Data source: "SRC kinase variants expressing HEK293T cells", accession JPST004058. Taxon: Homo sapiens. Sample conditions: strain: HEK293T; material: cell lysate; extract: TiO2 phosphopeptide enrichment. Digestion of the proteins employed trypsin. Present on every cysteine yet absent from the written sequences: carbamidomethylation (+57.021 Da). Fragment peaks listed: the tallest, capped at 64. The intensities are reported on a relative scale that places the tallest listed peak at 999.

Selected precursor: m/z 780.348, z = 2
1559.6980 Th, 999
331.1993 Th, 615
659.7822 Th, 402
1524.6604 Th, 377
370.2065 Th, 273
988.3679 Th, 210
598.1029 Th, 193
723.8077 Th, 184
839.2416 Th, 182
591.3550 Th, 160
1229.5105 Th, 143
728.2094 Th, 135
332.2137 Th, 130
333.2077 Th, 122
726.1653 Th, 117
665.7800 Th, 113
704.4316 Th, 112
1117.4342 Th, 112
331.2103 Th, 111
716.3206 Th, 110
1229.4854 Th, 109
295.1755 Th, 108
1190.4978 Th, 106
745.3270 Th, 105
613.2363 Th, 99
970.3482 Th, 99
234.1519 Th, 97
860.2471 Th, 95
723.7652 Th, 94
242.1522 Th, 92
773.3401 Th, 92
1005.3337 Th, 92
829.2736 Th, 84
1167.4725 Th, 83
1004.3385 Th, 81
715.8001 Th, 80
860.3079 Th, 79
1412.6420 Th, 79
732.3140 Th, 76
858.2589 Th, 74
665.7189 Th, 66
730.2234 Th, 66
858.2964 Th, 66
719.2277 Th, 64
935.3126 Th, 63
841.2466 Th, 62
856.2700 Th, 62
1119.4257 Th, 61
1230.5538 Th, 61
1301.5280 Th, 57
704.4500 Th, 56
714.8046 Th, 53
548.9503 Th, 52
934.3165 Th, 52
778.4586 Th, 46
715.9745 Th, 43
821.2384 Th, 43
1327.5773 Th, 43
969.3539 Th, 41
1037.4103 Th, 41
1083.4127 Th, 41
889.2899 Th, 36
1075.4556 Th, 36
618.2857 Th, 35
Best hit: LQQY(+79.97)Y(+79.97)IFIPSK
Reliability: 0.99
Other candidates: none found
PTMs: phosphorylation on Y4 and phosphorylation on Y5
Share of listed intensity explained: 47%
Bonds covered: 7 of 10
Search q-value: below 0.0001
Protein match: Probable ATP-dependent RNA helicase DDX47 (DDX47, Q9H0S4)
Location: 238-248
Precursor neutral mass: 1558.681 Da
Order not fixed by the main ion series: F7-I8, P9-K11
Labelled peaks: 331.1993 y3 | 591.3550 y5 | 704.4316 y6 | 1190.4978 y8 | 659.7822 y9²⁺ | 723.8077 y10²⁺ | 242.1522 b2 | 370.2065 b3 | 613.2363 b4 | 856.2700 b5 | 969.3539 b6 | 1229.5105 b8 | 1301.5280 y9-NH3 | 714.8046 y10-H2O²⁺ | 839.2416 b5-NH3 | 1559.6980 parent | 728.2094 internal-QY(+79.97)Y(+79.97)I